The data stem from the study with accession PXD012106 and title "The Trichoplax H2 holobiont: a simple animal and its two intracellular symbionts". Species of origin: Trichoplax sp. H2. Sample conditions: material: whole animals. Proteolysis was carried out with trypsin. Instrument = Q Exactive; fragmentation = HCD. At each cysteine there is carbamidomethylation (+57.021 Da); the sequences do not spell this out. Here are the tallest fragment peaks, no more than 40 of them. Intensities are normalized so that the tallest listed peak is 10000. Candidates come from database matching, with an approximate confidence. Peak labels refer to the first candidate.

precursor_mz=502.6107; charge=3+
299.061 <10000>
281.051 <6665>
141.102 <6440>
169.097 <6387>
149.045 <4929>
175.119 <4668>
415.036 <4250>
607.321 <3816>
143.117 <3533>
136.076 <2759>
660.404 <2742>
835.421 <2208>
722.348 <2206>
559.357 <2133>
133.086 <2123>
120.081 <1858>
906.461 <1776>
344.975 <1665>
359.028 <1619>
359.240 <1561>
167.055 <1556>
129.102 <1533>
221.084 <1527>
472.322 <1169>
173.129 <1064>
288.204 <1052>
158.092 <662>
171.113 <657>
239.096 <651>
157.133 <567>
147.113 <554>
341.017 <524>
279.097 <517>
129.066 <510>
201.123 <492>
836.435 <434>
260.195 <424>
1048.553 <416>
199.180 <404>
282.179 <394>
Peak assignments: {"y1 +R": 175.119, "y2 +L": 288.204, "y3 +A": 359.240, "y4 +L": 472.322, "y5 +S": 559.357, "y6 +T": 660.404, "y10": 1048.553, "b2 +GL": 171.113, "y1-NH3": 158.092, "a2": 143.117}
Proposed peptide: GLSSISSDVTSLALR
Probability correct: 99%
Mods: none
Chemical formula: C63H112N18O24
Calculated monoisotopic mass: 1504.8097 Da
Precursor mass error: +0.4 ppm
Bond coverage: 8 of 14
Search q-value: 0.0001
Neutral mass: 1504.810 Da